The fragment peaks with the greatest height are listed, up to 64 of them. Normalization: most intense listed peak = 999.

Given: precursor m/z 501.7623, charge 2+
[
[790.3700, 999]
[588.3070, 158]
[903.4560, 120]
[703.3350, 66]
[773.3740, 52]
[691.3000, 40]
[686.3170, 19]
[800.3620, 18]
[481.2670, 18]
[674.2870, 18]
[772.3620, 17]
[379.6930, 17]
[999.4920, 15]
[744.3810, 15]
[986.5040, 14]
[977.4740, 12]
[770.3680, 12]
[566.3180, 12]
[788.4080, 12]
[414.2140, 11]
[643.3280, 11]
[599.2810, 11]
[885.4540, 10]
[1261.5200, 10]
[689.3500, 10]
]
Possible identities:
* VISDARENV (prob. 99%)
Molecular formula: C41H71N13O16
Calculated mass: 1001.5142 Da
Precursor mass error: -4.1 ppm
Intensity explained: 82%
Cleavages seen: 5 of 8
Precursor neutral mass: 1001.510 Da
Specificity: one end was not made by the enzyme
Stretches of unproven order: A5-N8
Fragment assignments:
588.3070 → y5
686.3170 → y6-NH3
703.3350 → y6
772.3620 → y7-H2O
790.3700 → y7
885.4540 → b8
903.4560 → y8

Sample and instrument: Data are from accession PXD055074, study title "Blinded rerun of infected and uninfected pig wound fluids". This one is from Sus scrofa domesticus. Recorded for this sample: material: wound fluid from dressing; time: 24 hours post infection (day 1); extract: endogenous peptides (30 kDa filtrate). Proteins were proteolysed with trypsin. Which instrument? timsTOF HT.